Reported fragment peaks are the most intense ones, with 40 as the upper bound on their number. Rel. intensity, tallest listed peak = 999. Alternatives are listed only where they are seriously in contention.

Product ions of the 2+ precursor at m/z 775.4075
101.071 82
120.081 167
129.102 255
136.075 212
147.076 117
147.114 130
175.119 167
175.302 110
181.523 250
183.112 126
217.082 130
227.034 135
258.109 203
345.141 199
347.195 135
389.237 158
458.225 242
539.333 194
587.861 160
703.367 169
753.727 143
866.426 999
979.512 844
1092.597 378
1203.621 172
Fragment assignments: 101.071 (immonium Q), 129.102 (y1-H2O+), 136.075 (immonium Y), 147.114 (y1+), 183.112 (b2-H2O+), 217.082 (int(SE)), 258.109 (int(EQ)), 345.141 (int(SEQ)), 389.237 (y3+), 458.225 (b4+), 703.367 (y6+), 866.426 (y7+), 979.512 (y8+), 1092.597 (y9+), 1203.621 (y10-NH3+)
Suggested sequence: LSEQLIYQDALEK
Assignment confidence: almost certain, 99%
Other possibilities: nothing close
Molecular formula: C69H112N16O24 | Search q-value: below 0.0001 | Taxon: Toxoplasma gondii | Measured neutral mass: 1548.800 Da

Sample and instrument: The sample originates from Toxoplasma gondii ME49. Recorded for this sample: strain: ME49; extract: in-gel tryptic digest. The sample was digested using trypsin. Mass spectrometer: Orbitrap Eclipse.